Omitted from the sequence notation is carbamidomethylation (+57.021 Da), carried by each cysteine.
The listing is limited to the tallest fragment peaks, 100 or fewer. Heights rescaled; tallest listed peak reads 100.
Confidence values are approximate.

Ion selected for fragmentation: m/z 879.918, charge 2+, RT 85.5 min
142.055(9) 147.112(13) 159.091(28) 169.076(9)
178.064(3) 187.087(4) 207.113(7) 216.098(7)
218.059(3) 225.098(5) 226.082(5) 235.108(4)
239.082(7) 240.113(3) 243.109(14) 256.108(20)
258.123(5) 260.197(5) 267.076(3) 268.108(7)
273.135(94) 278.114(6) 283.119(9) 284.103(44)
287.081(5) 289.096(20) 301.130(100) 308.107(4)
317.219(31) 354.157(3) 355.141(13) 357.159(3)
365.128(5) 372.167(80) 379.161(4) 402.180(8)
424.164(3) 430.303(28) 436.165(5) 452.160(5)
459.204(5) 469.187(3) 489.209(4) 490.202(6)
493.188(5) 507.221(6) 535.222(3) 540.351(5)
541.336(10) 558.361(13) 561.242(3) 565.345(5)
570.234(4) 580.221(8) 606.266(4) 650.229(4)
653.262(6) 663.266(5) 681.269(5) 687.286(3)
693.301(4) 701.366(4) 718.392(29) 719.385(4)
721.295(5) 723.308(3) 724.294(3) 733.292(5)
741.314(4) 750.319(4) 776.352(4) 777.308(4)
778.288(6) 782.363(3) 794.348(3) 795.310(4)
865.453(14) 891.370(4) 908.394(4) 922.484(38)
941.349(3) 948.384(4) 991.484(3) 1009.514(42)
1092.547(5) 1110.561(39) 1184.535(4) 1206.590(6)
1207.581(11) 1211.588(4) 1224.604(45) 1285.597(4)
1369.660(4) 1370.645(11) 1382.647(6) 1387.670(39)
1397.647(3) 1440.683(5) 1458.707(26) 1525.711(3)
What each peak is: 301.130 -> b(2); 273.135 -> a(2); 372.167 -> b(3); 1224.604 -> y(11); 284.103 -> b(2)-NH3; 1009.514 -> y(9); 1387.670 -> y(12); 1110.561 -> y(10); 922.484 -> y(8); 317.219 -> y(3); 718.392 -> y(6); 159.091 -> imm(W); 430.303 -> y(4); 1458.707 -> y(13); 289.096 -> internal CQ; 865.453 -> y(7); 558.361 -> y(5); 355.141 -> b(3)-NH3; 147.112 -> y(1); 1207.581 -> y(11)-NH3; 1370.645 -> y(12)-NH3; 541.336 -> y(5)-NH3; 283.119 -> b(2)-H2O; 402.180 -> internal CQI; 207.113 -> internal AY-CO; 216.098 -> internal NT; 1206.590 -> y(11)-H2O; 278.114 -> internal YN; 365.128 -> internal GFC; 436.165 -> internal FCQ; 459.204 -> internal CQIG; 1092.547 -> y(10)-H2O; 493.188 -> internal GFCQ; 452.160 -> internal SGFC; 733.292 -> b(6)-NH3; 260.197 -> y(2); 1440.683 -> y(13)-H2O; 258.123 -> internal WA; 701.366 -> y(6)-NH3; 379.161 -> internal YNT; 1369.660 -> y(12)-H2O; 235.108 -> internal AY; 750.319 -> b(6); 308.107 -> internal FC; 354.157 -> b(3)-H2O
Candidates:
1. NWAYNTSGFCQIGLK, 99%
PTMs: only the fixed ones; Precursor neutral mass: 1757.821 Da; Stretches of unproven order: N1-W2

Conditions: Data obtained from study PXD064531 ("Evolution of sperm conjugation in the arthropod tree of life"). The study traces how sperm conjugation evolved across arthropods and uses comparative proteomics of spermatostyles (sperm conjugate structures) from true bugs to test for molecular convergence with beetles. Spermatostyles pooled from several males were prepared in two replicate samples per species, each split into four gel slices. Sample conditions: organism: Cuerna striata; material: spermatostyles (pooled from several males); extract: SDS-PAGE gel slice, in-gel tryptic digest; fraction: gel slice 4. The peptides come from proteins digested with trypsin. The instrument used was Orbitrap Fusion Lumos.